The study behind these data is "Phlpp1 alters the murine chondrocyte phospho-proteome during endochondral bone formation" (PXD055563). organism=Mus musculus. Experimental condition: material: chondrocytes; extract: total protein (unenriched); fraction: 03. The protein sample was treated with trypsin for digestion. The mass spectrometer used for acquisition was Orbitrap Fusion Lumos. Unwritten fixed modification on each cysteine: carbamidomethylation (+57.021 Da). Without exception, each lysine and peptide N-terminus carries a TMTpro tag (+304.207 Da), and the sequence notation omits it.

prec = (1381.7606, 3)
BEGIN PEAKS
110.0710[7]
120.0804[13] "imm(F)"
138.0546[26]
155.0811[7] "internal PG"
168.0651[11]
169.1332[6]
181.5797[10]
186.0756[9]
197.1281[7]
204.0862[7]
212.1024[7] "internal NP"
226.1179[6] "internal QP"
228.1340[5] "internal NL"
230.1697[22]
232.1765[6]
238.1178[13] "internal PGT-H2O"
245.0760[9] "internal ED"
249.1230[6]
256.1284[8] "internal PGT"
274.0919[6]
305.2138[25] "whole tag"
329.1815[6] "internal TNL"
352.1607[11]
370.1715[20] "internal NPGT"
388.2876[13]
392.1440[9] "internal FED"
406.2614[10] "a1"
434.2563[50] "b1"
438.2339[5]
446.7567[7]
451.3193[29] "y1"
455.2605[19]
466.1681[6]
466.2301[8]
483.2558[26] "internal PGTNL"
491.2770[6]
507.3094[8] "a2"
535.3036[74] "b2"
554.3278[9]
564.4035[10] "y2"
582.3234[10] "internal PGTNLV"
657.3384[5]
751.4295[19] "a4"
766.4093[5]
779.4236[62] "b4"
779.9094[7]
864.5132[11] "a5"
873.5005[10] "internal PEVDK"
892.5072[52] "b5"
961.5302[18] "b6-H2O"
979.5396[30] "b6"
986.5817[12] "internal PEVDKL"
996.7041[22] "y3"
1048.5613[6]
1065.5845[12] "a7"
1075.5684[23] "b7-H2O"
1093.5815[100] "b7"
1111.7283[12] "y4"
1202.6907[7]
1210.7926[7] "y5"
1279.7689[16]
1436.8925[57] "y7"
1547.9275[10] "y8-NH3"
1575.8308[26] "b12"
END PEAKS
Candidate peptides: {"ETPFLSNPGTNLVFEDEISALQPEVDKLK": "good, 90%"}
PTMs: only the fixed ones
Precursor neutral mass: 4142.260 Da
Residues whose order the peaks leave open: P3-F4, P8-L12, V13-Q22, P23-E24